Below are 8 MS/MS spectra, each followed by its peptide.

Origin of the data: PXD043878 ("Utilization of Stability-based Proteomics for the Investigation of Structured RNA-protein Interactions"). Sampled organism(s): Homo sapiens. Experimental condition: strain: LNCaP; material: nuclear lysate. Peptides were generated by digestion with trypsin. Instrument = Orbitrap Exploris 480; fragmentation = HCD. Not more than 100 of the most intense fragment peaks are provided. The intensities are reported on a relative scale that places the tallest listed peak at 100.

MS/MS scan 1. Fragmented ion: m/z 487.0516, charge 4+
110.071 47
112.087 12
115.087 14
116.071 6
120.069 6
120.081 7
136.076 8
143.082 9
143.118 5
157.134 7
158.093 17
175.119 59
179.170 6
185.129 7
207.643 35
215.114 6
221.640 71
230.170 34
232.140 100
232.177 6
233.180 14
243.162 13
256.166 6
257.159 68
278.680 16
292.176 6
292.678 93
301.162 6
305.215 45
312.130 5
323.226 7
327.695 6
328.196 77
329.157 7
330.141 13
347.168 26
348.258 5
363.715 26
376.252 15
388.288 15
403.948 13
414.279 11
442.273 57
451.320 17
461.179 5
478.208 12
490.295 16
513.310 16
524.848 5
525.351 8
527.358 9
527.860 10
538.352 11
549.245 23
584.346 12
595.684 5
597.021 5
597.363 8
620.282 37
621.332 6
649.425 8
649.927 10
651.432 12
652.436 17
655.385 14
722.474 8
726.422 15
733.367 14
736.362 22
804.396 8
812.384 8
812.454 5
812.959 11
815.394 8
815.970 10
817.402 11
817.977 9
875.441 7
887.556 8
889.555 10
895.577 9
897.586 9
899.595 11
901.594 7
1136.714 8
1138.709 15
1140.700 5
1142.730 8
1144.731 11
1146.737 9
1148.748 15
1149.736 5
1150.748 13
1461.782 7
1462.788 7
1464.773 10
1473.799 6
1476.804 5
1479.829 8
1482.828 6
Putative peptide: [+304.2071]-ANMDGLK[+304.2071]K[+304.2071]R
Posterior probability: 0.90
Close rivals: none close
Precursor error: +0.6 ppm; Bonds covered: 5 of 8
Annotated peaks: {"y1": 175.12, "cleaved tag": 305.22, "b4": 736.36, "y1-NH3": 158.09, "b2": 490.30, "b1": 376.25, "y5³⁺": 403.95, "R-NH3 immonium": 112.09, "b3": 621.33, "a1": 348.26}

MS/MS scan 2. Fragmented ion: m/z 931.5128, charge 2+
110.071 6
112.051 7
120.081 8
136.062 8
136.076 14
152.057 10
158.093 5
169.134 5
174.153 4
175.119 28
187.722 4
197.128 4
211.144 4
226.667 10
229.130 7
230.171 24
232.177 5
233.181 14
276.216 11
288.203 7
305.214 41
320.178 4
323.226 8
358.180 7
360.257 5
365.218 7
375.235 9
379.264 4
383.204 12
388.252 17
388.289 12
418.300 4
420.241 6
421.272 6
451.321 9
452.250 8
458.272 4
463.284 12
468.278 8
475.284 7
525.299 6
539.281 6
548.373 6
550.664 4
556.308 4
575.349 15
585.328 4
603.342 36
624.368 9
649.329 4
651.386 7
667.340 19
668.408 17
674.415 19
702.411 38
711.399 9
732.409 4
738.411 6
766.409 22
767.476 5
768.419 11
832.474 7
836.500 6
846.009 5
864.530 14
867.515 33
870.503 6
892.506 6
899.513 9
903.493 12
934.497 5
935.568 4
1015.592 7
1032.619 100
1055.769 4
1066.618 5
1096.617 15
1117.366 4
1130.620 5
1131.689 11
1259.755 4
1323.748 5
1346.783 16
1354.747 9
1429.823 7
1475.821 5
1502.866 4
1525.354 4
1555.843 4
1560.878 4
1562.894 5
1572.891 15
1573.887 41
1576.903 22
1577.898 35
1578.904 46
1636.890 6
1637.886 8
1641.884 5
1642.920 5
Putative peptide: [+304.2071]-M[+15.9949]SQVPAPVPLM[+15.9949]SLR
Posterior probability: 0.90
Close rivals: none close
Precursor error: -0.8 ppm; Bonds covered: 9 of 13
Annotated peaks: {"y10-CH4SO": 1032.62, "cleaved tag": 305.21, "b4-CH4SO": 702.41, "b3-CH4SO": 603.34, "y1": 175.12, "b4": 766.41, "b3": 667.34, "y6-CH4SO": 668.41, "y13-CH4SO": 1346.78, "y10": 1096.62, "y8-CH4SO": 864.53, "y11-CH4SO": 1131.69, "prec-CH4SO²⁺": 899.51, "y3": 375.24, "b1": 452.25, "y2": 288.20, "b2-CH4SO": 475.28, "b6-CH4SO": 870.50, "a4": 738.41, "b2": 539.28, "y7-CH4SO": 767.48, "y12": 1323.75, "y1-NH3": 158.09, "b8-CH4SO": 1066.62, "b8": 1130.62, "b6": 934.50, "y9-CH4SO": 935.57, "y6": 732.41, "y12-CH4SO": 1259.76, "b3-H2O": 649.33, "y4-CH4SO": 458.27}

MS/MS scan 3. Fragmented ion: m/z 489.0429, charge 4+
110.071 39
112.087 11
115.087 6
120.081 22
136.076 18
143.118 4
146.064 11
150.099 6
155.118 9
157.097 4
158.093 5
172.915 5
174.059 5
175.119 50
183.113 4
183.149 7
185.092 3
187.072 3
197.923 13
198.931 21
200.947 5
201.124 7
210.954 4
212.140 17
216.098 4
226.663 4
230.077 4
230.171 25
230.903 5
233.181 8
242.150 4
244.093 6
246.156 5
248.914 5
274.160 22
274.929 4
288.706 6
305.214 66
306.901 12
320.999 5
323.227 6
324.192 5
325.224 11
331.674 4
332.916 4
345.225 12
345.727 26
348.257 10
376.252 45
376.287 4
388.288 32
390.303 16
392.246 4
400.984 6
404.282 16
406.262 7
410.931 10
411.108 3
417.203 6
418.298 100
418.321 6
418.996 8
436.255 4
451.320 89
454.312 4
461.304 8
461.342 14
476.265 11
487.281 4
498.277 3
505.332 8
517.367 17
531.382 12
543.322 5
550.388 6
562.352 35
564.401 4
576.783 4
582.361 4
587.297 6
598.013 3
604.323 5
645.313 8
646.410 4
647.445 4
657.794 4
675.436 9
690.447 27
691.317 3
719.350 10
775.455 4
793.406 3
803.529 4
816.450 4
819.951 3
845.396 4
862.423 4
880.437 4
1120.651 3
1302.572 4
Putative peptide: [+304.2071]-ILQK[+304.2071]AEDLCRR
Posterior probability: 0.99
Close rivals: none close
Precursor error: -3.1 ppm; Bonds covered: 6 of 10
Annotated peaks: {"b1": 418.30, "cleaved tag": 305.21, "y1": 175.12, "y4²⁺": 274.16, "a1": 390.30, "b2": 531.38, "R-NH3 immonium": 112.09, "y5-NH3": 645.31, "y3-NH3": 417.20, "y1-NH3": 158.09, "y7-NH3": 845.40, "y7": 862.42, "b6²⁺": 646.41, "y5²⁺": 331.67}

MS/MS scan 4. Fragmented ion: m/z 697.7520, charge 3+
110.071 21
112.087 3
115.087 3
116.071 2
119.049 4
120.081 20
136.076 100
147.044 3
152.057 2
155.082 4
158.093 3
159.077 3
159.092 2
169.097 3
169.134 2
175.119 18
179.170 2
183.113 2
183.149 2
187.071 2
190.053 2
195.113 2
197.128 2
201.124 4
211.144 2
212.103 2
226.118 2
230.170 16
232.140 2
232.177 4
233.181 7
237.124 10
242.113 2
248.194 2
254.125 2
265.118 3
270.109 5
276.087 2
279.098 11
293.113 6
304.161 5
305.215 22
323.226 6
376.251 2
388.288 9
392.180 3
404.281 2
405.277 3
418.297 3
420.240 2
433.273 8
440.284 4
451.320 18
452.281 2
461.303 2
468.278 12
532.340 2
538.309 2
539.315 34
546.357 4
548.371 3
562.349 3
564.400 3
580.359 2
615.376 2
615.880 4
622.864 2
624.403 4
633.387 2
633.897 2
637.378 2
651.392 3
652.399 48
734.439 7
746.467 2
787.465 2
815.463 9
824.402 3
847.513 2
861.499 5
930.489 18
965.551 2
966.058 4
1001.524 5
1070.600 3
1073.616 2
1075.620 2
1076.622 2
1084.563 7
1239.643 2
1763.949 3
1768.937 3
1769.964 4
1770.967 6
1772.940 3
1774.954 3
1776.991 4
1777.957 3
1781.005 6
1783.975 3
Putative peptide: [+304.2071]-QLSLDINRLPGEK[+304.2071]
Posterior probability: 0.90
Close rivals: none close
Precursor error: -0.1 ppm; Bonds covered: 10 of 12
Annotated peaks: {"cleaved tag": 305.22, "y1": 451.32, "b1": 433.27, "y4": 734.44, "b5": 861.50, "b2": 546.36, "y8²⁺": 615.88, "R-NH3 immonium": 112.09, "y2-H2O": 562.35, "b7-H2O": 1070.60, "a1": 405.28, "b4": 746.47, "b3": 633.39, "y3": 637.38, "y2": 580.36, "y5": 847.51, "b3-H2O": 615.38, "b8²⁺": 622.86}

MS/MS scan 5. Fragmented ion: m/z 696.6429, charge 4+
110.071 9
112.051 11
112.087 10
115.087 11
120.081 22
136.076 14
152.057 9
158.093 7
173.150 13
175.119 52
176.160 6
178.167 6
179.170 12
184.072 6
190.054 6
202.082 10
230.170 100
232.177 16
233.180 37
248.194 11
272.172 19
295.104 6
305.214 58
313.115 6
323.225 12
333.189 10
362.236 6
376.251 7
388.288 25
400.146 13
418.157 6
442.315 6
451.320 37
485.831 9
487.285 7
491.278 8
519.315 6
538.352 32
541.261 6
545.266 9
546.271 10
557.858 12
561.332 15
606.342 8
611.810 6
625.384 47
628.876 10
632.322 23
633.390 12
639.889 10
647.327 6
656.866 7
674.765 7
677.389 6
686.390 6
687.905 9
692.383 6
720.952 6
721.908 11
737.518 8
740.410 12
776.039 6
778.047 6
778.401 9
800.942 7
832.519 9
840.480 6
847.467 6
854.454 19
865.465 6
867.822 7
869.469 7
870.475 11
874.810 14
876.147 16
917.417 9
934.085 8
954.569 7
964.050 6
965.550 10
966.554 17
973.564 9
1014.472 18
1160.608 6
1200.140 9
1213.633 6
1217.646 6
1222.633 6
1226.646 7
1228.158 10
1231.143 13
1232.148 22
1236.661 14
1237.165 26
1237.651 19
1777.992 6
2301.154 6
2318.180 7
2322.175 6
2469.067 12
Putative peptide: [+304.2071]-K[+304.2071]EESETANK[+304.2071]NDSSK[+304.2071]
Posterior probability: 0.90
Close rivals: none close
Precursor error: -1.1 ppm; Bonds covered: 9 of 13
Annotated peaks: {"cleaved tag": 305.21, "y3": 625.38, "y1": 451.32, "y2": 538.35, "y5": 854.45, "y4": 740.41, "b9²⁺": 965.55, "b1": 737.52, "b5²⁺": 606.34, "b6²⁺": 656.87, "b7²⁺": 692.38}

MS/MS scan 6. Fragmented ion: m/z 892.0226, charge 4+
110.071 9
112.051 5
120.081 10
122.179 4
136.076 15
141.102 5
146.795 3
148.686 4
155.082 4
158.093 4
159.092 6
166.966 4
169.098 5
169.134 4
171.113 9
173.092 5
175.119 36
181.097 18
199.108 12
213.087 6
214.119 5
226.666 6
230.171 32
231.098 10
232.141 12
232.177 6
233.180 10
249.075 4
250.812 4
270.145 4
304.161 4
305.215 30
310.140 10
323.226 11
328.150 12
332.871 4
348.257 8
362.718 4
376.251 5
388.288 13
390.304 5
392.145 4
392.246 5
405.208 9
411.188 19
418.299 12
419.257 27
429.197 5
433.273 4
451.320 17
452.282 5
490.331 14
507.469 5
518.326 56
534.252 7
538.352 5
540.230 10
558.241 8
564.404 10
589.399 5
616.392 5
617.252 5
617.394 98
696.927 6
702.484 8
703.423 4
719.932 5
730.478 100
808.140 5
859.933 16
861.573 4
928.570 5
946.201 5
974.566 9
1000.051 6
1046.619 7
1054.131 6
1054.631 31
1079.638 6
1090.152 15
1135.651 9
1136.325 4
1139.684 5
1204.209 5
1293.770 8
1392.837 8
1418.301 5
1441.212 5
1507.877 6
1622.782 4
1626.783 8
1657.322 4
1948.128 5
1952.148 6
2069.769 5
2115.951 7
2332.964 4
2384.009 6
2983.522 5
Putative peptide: [+304.2071]-NVVLPTETEVAPAK[+304.2071]DVTLLK[+304.2071]ETER
Posterior probability: 0.99
Close rivals: none close
Precursor error: +0.5 ppm; Bonds covered: 17 of 23
Annotated peaks: {"b4": 730.48, "b3": 617.39, "b2": 518.33, "y1": 175.12, "y13²⁺": 1054.63, "cleaved tag": 305.22, "b1": 419.26, "PT-H2O internal": 181.10, "y14²⁺": 1090.15, "a2": 490.33, "PT internal": 199.11, "PTE internal": 328.15, "TE internal": 231.10, "PTE-H2O internal": 310.14, "y3": 405.21, "VA internal": 171.11, "y9": 1392.84, "y8": 1293.77, "a4": 702.48, "PTETE internal": 558.24, "y4": 534.25, "TE-H2O internal": 213.09, "y10": 1507.88, "y9²⁺": 696.93, "y6": 1079.64, "y15²⁺": 1139.68, "a3": 589.40, "PTET internal": 429.20, "y20²⁺": 1418.30, "AP-CO internal": 141.10, "y16²⁺": 1204.21, "AP internal": 169.10, "b6": 928.57, "y13³⁺": 703.42, "y1-NH3": 158.09, "y2": 304.16}

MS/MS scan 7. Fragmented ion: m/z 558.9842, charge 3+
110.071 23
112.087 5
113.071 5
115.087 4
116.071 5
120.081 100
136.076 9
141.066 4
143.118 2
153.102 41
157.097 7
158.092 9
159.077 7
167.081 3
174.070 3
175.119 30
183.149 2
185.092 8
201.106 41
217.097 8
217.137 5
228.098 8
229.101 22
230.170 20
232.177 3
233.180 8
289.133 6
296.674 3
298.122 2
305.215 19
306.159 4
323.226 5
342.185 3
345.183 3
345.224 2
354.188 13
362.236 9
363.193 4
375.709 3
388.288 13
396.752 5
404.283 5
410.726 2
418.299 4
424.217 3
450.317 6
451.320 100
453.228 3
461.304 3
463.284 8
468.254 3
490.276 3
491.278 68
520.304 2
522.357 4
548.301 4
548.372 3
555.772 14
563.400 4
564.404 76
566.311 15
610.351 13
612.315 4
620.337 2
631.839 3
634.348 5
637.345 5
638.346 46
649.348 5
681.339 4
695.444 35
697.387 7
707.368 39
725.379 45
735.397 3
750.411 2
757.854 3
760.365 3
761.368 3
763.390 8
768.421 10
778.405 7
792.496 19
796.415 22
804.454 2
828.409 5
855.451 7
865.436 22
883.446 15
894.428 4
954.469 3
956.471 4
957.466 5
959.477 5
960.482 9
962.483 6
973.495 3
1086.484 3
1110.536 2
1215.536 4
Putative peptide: [+304.2071]-GEFSASPMLK[+304.2071]
Posterior probability: 0.99
Close rivals: none close
Precursor error: -0.0 ppm; Bonds covered: 9 of 9
Annotated peaks: {"y1": 451.32, "F immonium": 120.08, "y2": 564.40, "b2": 491.28, "b3": 638.35, "b4": 725.38, "PM-CO internal": 201.11, "b4-H2O": 707.37, "y3": 695.44, "b5": 796.42, "b6-H2O": 865.44, "PM internal": 229.10, "cleaved tag": 305.22, "y4": 792.50, "b6": 883.45, "a3": 610.35, "a5": 768.42, "b1": 362.24, "a2": 463.28, "SP internal": 185.09, "SA internal": 159.08, "a4": 697.39, "a6": 855.45, "SP-CO internal": 157.10, "b5-H2O": 778.41, "b7-H2O": 962.48, "y4²⁺": 396.75, "SA-H2O internal": 141.07, "PML internal": 342.19, "SP-H2O internal": 167.08, "b3-H2O": 620.34}

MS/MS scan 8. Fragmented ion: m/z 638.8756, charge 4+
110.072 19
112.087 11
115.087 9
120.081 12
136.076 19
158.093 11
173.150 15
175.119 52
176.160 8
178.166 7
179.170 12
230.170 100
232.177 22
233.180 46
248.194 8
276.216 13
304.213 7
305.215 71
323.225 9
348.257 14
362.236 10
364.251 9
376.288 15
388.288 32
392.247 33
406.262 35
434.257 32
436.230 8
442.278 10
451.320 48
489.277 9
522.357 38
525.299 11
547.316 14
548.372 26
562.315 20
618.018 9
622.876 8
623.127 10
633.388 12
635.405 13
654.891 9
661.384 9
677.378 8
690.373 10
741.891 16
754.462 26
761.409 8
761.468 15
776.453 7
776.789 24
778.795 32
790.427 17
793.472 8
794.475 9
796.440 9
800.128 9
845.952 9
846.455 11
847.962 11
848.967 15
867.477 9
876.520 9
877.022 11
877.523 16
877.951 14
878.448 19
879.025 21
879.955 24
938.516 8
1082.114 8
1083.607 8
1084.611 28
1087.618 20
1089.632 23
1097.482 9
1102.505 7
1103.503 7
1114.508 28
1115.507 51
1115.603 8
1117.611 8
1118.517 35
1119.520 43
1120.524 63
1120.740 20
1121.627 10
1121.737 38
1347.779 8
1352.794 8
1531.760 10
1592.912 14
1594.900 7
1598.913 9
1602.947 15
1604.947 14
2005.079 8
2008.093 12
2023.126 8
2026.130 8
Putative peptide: [+304.2071]-EQVEK[+304.2071]NM[+15.9949]K[+304.2071]DAK[+304.2071]
Posterior probability: 0.90
Close rivals: none close
Precursor error: -2.1 ppm; Bonds covered: 6 of 10
Annotated peaks: {"cleaved tag": 305.22, "y1": 451.32, "y2": 522.36, "a1": 406.26, "b1": 434.26, "b2": 562.32, "b4": 790.43, "a3": 633.39, "prec-CH4SO⁴⁺ 13C": 623.13, "b3": 661.38, "prec-CH4SO⁴⁺": 622.88}